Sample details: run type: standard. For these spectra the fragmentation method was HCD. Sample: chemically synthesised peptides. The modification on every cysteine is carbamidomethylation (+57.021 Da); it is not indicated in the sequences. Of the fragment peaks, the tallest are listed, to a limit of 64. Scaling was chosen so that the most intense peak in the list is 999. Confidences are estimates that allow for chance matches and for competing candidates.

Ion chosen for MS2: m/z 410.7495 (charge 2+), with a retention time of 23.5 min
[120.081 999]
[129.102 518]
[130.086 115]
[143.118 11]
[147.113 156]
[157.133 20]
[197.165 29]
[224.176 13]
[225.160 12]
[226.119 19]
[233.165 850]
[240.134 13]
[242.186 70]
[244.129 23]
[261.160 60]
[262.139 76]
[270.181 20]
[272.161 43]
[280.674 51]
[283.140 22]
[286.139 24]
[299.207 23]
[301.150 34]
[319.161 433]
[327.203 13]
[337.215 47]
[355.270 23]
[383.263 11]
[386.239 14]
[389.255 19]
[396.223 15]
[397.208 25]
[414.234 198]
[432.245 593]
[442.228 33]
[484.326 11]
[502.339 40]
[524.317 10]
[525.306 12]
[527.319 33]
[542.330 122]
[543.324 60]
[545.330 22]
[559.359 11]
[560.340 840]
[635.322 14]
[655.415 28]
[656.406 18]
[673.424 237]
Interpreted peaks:
Imm-F: 120.081
y(1)-H2O: 129.102
y(1)-NH3: 130.086
y(1): 147.113
a(2): 233.165
internal IK: 242.186
y(2)-H2O: 244.129
b(2): 261.160
y(2): 262.139
y(5)-NH3^2: 272.161
y(5)^2: 280.674
internal IGD: 286.139
internal KIG: 299.207
y(3)-H2O: 301.150
y(3): 319.161
y(6)^2: 337.215
internal IKI: 355.270
b(3): 389.255
y(4)-H2O: 414.234
y(4): 432.245
b(4)-H2O: 484.326
b(4): 502.339
b(5)-NH3: 542.330
b(5): 559.359
y(5): 560.340
y(6)-H2O: 655.415
y(6): 673.424
Candidate: FIKIGDK - very high, 99%
Modifications: none; Molecular formula: C39H65N9O10; Monoisotopic mass: 819.4854 Da; Matched intensity: 93%; Backbone bonds with an ion: 6 of 6; Precursor neutral mass: 819.484 Da; Residues whose order the peaks leave open: none